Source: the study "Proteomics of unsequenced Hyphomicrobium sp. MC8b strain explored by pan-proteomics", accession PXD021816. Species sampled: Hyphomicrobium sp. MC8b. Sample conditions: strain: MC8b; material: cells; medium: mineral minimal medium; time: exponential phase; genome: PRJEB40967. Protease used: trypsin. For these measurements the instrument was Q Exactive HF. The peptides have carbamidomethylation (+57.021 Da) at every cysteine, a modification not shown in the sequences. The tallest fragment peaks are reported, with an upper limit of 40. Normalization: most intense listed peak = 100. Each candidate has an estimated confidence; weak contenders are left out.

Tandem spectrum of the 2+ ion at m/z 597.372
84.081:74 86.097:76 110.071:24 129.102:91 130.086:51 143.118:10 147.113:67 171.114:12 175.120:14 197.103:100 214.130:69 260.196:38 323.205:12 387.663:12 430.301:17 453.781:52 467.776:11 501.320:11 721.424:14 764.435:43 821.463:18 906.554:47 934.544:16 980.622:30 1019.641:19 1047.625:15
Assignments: y1 = 147.113 | y2 = 260.196 | y4 = 430.301 | y9 = 980.622 | b2 = 214.130 | b7 = 764.435 | b8 = 821.463 | b9 = 934.544 | b9^2 = 467.776 | b10 = 1047.625 | y1-18 = 129.102 | y1-17 = 130.086 | b2-17 = 197.103 | a9 = 906.554 | int GL-28 = 143.118 | int GL = 171.114 | int PPK = 323.205 | Imm-K-17 = 84.081 | Imm-L/I = 86.097
Putative peptide: GRPPKIDGLLK
Probability correct: 99%
Molecular formula: C54H96N16O14
Calculated monoisotopic mass: 1192.7292 Da
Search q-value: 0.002
Neutral mass: 1192.729 Da